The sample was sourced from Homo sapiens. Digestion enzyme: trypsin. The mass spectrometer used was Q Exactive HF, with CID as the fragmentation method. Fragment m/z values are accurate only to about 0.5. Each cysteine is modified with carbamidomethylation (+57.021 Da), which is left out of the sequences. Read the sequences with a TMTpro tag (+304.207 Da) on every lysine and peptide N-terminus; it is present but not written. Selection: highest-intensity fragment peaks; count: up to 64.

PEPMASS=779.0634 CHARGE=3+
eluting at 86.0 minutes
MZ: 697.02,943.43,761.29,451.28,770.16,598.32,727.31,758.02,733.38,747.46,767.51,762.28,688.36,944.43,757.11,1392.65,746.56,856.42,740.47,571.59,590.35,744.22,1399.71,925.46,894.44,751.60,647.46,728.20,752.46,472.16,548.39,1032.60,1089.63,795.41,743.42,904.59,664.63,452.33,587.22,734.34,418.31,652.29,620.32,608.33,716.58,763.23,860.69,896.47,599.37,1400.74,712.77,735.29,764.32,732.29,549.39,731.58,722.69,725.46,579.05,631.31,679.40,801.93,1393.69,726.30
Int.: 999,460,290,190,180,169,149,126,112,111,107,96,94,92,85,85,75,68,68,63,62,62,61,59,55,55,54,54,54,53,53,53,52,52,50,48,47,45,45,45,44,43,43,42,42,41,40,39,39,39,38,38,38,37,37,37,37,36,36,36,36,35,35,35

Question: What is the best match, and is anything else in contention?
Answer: SLDIGNQM(ox)NVSEEM(ox)K, 0.99

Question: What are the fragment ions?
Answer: 451.28 y1 +K; 598.32 y2 +M(ox); 727.31 y3 +E; 856.42 y4 +E; 943.43 y5 +S; 472.16 y5(2+); 652.29 y8(2+) +M(ox)NV; 801.93 y11(2+) +GNQ; 620.32 b3 +SLD; 733.38 b4 +I; 904.59 b6 +GN; 1032.60 b7 +Q; 590.35 b8(2+) +M(ox); 647.46 b9(2+) +N; 1392.65 b10 +V; 697.02 b10(2+); 740.47 b11(2+) +S; 925.46 y5-H2O; 452.33 y1 13C; 599.37 y2 13C; 728.20 y3 13C; 734.34 b4 13C; 944.43 y5 13C; 1393.69 b10 13C

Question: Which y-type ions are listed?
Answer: y1, y2, y3, y4, y5, y8 and y11.

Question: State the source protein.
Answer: SCY1-like protein 2 (SCYL2, Q6P3W7), residues 622 to 636.

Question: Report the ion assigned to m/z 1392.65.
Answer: m/z 1392.65 corresponds to b10, i.e. the first 10 residues (SLDIGNQMNV), charge 1+.